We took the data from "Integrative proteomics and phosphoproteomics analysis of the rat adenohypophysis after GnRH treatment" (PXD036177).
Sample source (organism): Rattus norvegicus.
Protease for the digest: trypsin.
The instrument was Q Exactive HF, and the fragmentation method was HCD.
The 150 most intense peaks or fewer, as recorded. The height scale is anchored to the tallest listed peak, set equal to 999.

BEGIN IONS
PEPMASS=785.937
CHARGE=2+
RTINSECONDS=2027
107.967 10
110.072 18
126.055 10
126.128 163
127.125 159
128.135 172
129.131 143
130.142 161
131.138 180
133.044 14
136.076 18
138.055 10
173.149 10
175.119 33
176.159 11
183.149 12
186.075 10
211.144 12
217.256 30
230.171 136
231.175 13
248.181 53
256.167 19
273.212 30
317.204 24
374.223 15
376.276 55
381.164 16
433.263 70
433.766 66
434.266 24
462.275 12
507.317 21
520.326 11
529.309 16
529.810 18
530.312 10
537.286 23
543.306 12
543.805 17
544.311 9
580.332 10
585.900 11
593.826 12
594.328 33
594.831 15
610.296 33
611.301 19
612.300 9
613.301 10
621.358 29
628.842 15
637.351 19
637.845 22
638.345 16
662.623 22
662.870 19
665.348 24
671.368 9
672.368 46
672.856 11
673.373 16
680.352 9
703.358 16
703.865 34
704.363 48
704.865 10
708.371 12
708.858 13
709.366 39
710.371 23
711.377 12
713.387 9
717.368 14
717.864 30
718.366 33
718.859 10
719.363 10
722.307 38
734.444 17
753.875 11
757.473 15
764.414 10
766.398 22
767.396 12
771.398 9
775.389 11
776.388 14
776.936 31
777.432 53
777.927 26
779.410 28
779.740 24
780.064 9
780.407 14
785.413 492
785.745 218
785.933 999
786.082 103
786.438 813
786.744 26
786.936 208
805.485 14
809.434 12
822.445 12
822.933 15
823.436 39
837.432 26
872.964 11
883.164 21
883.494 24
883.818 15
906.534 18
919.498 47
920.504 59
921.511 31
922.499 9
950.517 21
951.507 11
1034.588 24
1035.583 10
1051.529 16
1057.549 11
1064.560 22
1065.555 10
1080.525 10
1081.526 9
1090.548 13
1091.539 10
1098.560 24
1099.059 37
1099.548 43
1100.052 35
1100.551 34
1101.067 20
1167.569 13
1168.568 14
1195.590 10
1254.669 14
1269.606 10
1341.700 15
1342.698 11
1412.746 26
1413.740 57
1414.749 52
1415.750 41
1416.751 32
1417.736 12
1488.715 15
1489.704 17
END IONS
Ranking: {"[+229.1629]-SGYGATALNMK[+229.1629]": "99%"}
Modifications: a TMT 6/10/11-plex tag on the N-terminus and a TMT 6/10/11-plex tag on K11 | Theoretical neutral mass: 1569.8591 Da | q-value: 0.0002 | From protein: Reticulon 4 interacting protein 1 (Rtn4ip1, A0ABK0LH61) | Organism: Rattus norvegicus | Measured neutral mass: 1569.859 Da
Annotated peaks: tag reporter at 126.13 | tag reporter at 127.13 | tag reporter at 128.14 | tag reporter at 129.13 | tag reporter at 130.14 | tag reporter at 131.14 | imm(Y) at 136.08 | intact tag at 230.17 | intact tag isotope at 231.18 | b1 at 317.20 | b2 at 374.22 | y1 at 376.28 | y2 at 507.32 | b3 at 537.29 | y3 at 621.36 | a5 at 637.35 | b5 at 665.35 | y4 at 734.44 | b6 at 766.40 | b6 isotope at 767.40 | precursor-H2O 2+ at 776.94 | precursor-NH3 2+ at 777.43 | precursor-NH3 2+ isotope at 777.93 | precursor 2+ at 785.93 | precursor 2+ isotope at 786.44 | precursor 2+ 2nd isotope at 786.94 | y5 at 805.49 | a7 at 809.43 | b7 at 837.43 | y6 at 906.53 | b8 at 950.52 | y8 at 1034.59 | y8 isotope at 1035.58 | b9 at 1064.56 | b9 isotope at 1065.56 | b10 at 1195.59 | y10 at 1254.67